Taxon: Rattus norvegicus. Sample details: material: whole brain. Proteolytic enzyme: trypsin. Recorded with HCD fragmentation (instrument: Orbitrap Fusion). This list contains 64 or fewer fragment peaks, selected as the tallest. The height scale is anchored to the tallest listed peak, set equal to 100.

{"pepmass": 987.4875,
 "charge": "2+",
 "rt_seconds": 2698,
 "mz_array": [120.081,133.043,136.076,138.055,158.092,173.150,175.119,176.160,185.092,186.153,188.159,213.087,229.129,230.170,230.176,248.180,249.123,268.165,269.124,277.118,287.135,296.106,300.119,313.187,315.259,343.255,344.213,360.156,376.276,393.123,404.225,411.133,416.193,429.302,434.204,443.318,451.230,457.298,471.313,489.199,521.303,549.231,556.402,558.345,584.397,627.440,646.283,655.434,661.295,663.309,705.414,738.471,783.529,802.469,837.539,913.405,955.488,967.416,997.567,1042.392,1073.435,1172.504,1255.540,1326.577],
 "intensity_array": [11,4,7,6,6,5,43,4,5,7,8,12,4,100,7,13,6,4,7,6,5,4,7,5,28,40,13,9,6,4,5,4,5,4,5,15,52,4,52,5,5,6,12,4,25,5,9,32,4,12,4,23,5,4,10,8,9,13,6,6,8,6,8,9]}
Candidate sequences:
1. [+229.1629]-LQLAM[+15.9949]VC[+57.0215]YSPDFER	confident
Modified residues: a TMT 6/10/11-plex tag on the N-terminus, oxidation on M5 and carbamidomethylation on C7
Formula: C84[13C]4H137N20[15N]O26S2
Mass error: +0.8 ppm
Intensity explained: 81%
Cleavages seen: 10 of 13
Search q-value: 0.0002
Neutral mass: 1972.960 Da
Annotation: 175.119 -> y1, 451.230 -> y3, 663.309 -> y5, 913.405 -> y7, 1073.435 -> y8, 1172.504 -> y9, 343.255 -> b1, 471.313 -> b2, 584.397 -> b3, 655.434 -> b4, 802.469 -> b5, 158.092 -> y1-NH3, 287.135 -> y2-NH3, 434.204 -> y3-NH3, 549.231 -> y4-NH3, 646.283 -> y5-NH3, 1255.540 -> y10-CH4SO, 1326.577 -> y11-CH4SO, 738.471 -> b5-CH4SO, 837.539 -> b6-CH4SO, 997.567 -> b7-CH4SO, 315.259 -> a1, 443.318 -> a2, 556.402 -> a3, 627.440 -> a4, 955.488 -> precursor-CH4SO++, 185.092 -> int(SP), 213.087 -> int(PD), 249.123 -> int(FE-CO), 277.118 -> int(FE), 300.119 -> int(SPD), 313.187 -> int(QLA), 360.156 -> int(PDF), 393.123 -> int(C[+57.0215]YS-H2O), 411.133 -> int(C[+57.0215]YS), 489.199 -> int(PDFE), 120.081 -> F immonium, 133.043 -> C(cam) immonium, 136.076 -> Y immonium, 230.170 -> intact tag